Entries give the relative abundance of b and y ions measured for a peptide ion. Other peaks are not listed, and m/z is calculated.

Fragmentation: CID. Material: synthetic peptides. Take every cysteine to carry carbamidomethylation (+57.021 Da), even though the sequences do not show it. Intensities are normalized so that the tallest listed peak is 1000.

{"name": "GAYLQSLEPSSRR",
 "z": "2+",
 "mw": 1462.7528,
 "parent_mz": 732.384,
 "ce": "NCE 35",
 "mz": [602.337,668.354,1289.648,292.129,586.823,844.464,862.430,405.213,530.281,703.873,931.496,505.284,620.304,645.328,466.251,1059.554,366.193,422.735,533.272,418.252,331.220,1046.515],
 "rel": [1000,310,270,220,210,200,140,120,90,90,70,50,50,50,40,40,30,30,30,20,10,10],
 "assignment": ["y5","y11++","b12","b3","y10++","y7","b8","b4","y9++","y12++","y8","y4","b6","b12++","y8++","y9","y6++","y7++","b5","y3","y2","b10"]}

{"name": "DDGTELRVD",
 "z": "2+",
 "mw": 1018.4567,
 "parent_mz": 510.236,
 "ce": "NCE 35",
 "mz": [631.257,389.214,502.298,787.358,789.410,443.717,886.427,233.113,231.061,452.722,732.389,395.209,394.183,288.083,518.173,366.698],
 "rel": [1000,860,660,410,400,350,240,200,190,190,130,120,110,70,50,20],
 "assignment": ["b6","y3","y4","b7","y7","b8++","b8","y2","b2","y8++","y6","y7++","b7++","b3","b5","y6++"]}

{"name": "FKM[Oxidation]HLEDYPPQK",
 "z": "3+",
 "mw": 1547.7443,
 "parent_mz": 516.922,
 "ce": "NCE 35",
 "mz": [495.251,459.213,637.797,469.277,276.171,632.340,701.827,540.745,747.367,401.699,876.410,337.178,560.265,589.271,372.224,438.709,673.349,423.206,316.674,374.187,563.780,235.142,275.171,802.392,1080.482,186.616,212.107,280.636,989.494,147.113,917.419],
 "rel": [1000,486,400,371,286,286,286,271,214,171,143,129,129,114,100,86,86,71,57,57,57,43,43,43,43,29,29,29,29,14,14],
 "assignment": ["y8++","b7++","b10++","y4","b2","y5","b11++","b8++","y6","b6++","y7","b5++","b4","b9++","y3","y7++","b5","b3","y5++","y6++","y9++","y4++","y2","b6","b8","y3++","b3++","b4++","y8","y1","b7"]}

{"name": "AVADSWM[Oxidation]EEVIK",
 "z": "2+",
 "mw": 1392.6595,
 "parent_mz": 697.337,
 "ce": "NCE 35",
 "mz": [612.284,1223.561,1152.524,1037.497,1247.561,950.465,764.386,1134.477,488.308,617.350,519.252,1035.409,260.197,359.265,357.177,444.209,661.818,242.150,630.288,576.766,777.324,906.366,475.736],
 "rel": [1000,500,430,360,300,280,230,210,110,110,100,100,90,80,70,70,70,60,60,50,50,50,20],
 "assignment": ["y10++","y10","y9","y8","b11","y7","y6","b10","y4","y5","y8++","b9","y2","y3","b4","b5","y11++","b3","b6","y9++","b7","b8","y7++"]}

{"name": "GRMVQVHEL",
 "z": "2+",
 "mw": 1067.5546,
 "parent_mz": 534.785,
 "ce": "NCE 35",
 "mz": [469.237,404.716,671.366,808.425,398.203,572.297,506.274,497.272,444.239,249.140,336.187,362.703,625.330,724.399,855.439],
 "rel": [1000,520,360,140,130,100,50,40,30,20,10,10,10,10,10],
 "assignment": ["b8++","b7++","b6","b7","y3","b5","y8++","y4","b4","y4++","b6++","y6++","y5","y6","y7"]}

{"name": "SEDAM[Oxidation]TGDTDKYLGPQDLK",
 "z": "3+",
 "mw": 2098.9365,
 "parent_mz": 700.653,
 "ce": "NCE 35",
 "mz": [942.438,657.357,775.888,849.406,884.925,933.504,600.335,725.365,920.881,770.441,665.759,217.082,332.109,651.229,722.301,260.197,639.340,531.303,550.181,750.812,385.724,403.146,588.817,708.250,823.277,924.325,1039.352,1167.447,375.224,584.227,863.367,977.423,1330.510],
 "rel": [1000,360,180,180,170,130,110,100,100,90,80,50,50,50,50,40,40,30,30,30,20,20,20,20,20,20,20,20,10,10,10,10,10],
 "assignment": ["y17++","y6","y14++","y15++","y16++","y8","y5","y13++","b17++","y7","b12++","b2","b3","b6","b13++","y2","y11++","y9++","b5","b14++","y7++","b4","y10++","b7","b8","b9","b10","b11","y3","b11++","b16++","b18++","b12"]}

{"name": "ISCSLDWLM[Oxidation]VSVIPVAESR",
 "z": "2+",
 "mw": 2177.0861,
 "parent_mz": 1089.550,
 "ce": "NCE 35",
 "mz": [658.352,771.436,957.536,1520.749,1203.640,1502.804,1221.564,1056.605,1316.724,1407.665,870.504,975.460,862.376,462.231,1122.496,1617.802,1308.596,391.194,676.297,989.492,1716.870,561.270,1916.950],
 "rel": [1000,450,420,310,240,200,160,120,110,100,90,70,50,40,40,40,30,20,20,20,20,10,10],
 "assignment": ["y6","y7","y9","b13","y11","y13","b10","y10","y12","b12","y8","b8","b7","y4","b9","b14","b11","y3","b6","y17++","b15","b5","b17"]}